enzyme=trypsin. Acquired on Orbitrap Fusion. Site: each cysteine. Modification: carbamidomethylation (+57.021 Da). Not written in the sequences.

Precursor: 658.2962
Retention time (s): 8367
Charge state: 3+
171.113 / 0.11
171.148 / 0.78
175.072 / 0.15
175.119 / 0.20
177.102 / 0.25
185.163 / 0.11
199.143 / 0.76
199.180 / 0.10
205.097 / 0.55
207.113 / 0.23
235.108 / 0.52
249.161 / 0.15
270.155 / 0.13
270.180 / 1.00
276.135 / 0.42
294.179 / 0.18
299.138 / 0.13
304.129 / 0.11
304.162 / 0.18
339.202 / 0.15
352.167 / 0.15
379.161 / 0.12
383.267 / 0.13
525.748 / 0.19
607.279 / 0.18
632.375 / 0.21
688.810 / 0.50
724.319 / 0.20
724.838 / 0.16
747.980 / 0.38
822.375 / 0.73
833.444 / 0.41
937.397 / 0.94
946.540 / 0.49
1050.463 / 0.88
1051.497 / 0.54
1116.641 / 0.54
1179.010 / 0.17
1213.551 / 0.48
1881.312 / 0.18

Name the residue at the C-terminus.
Arginine, i.e. R.

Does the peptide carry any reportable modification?
No, none.

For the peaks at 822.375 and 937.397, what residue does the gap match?
The gap equals 115.022 and corresponds to aspartate (D), which has a residue mass of 115.027.

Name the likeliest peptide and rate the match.
#1 SSFGFAYYLDTCKEER [very strong]

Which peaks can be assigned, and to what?
y7 = 937.40, y6 = 822.38, y10^2+ = 688.81, y9 = 1213.55, GFA internal = 276.14, y1 = 175.12, y8^2+ = 525.75, y2 = 304.16, y9^2+ = 607.28, y5-H2O^2+ = 352.17, b2 = 175.07, b4 = 379.16, b3-H2O = 304.13

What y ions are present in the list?
y1, y2, y6, y7, y8, y9 and y10.

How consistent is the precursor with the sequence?
The error is -0.3 ppm relative to the theoretical m/z of 658.2964.

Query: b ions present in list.
b2 and b4.

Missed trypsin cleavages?
Missed sites: 1, after K13.